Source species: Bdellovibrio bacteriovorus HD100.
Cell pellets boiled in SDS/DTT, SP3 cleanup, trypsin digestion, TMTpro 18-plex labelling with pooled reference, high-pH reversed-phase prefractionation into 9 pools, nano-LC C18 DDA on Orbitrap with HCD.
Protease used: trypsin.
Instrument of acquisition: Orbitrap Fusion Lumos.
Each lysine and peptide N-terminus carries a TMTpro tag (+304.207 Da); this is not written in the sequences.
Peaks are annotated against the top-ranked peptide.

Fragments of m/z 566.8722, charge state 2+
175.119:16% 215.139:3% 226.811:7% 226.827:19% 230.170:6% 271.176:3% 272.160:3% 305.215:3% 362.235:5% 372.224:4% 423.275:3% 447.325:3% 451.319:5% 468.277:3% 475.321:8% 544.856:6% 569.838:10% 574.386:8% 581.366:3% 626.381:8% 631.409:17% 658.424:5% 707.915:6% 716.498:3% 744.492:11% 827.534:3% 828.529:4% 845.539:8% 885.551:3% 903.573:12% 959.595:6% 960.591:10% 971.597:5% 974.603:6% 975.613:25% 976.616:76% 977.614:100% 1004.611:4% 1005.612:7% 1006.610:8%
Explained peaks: 175.119 -> y1 +R | 658.424 -> y6 | 362.235 -> b1 +G | 475.321 -> b2 +I | 574.386 -> b3 +V | 631.409 -> b4 +G | 744.492 -> b5 +I | 845.539 -> b6 +T | 271.176 -> y2-NH3 | 372.224 -> y3-NH3 | 827.534 -> b6-H2O | 447.325 -> a2 | 716.498 -> a5 | 272.160 -> int(GIT) | 305.215 -> whole tag
Candidate: GIVGITLR
Confidence: high, 99%
Formula: C45[13C]7H94N12[15N]2O13
Precursor mass error: -0.2 ppm
Explained intensity: 22%
Backbone bonds with an ion: 7 of 7
Taxon: Bdellovibrio bacteriovorus
Precursor neutral mass: 1131.730 Da